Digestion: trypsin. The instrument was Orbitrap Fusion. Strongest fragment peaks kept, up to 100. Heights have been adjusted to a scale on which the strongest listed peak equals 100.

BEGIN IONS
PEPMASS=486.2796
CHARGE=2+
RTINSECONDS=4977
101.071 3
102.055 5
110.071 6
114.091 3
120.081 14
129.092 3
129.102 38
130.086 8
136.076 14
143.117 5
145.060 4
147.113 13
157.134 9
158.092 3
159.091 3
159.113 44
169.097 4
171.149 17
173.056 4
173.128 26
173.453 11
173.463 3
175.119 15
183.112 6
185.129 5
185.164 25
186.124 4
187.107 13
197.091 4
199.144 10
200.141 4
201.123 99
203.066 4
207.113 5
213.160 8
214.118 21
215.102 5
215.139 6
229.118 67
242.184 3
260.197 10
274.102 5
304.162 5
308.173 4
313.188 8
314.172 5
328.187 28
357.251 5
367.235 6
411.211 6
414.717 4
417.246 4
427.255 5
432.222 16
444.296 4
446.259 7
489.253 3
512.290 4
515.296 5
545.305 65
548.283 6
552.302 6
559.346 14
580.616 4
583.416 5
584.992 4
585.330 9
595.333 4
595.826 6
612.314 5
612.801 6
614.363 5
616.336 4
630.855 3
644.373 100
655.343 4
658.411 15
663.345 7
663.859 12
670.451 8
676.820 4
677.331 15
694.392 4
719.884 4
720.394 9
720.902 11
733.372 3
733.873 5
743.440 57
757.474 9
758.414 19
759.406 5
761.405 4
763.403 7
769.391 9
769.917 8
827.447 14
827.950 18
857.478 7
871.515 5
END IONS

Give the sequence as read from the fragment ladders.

The neutral mass is 970.545 Da for the 2+ precursor at m/z 486.2796.

For the y series, read from the C-terminus and start from water plus a proton (19.018):
y1 175.119: +156.101 = R
y2 304.162: +129.043 = E
y3 432.222: +128.060 = Q
y4 545.305: +113.083 = L/I
y5 644.373: +99.068 = V
y6 743.440: +99.067 = V
What is left from the last y ion to MH+: 228.11 = a gap (could be D + L/I, or E + V, or M + P, in either order)

Series: b; read from: N-terminus; start: a proton (1.007):
b2 229.118: +228.111 = a gap (could be D + L/I, or E + V, or M + P, in either order)
b3 328.187: +99.069 = V
b4 427.255: +99.068 = V

Result: (228.111 Da)VVLQER, incomplete where a mass is shown. L = Leu or Ile.

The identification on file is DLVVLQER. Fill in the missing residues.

228.111 = DL (calculated 228.111)
The peptide's calculated mass is 970.545 Da.

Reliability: 99%
Explained peaks: 175.12 is y1, 304.16 is y2, 432.22 is y3, 545.31 is y4, 644.37 is y5, 743.44 is y6, 229.12 is b2, 328.19 is b3, 427.26 is b4, 158.09 is y1-NH3, 201.12 is a2, 101.07 is imm. Q, 102.06 is imm. E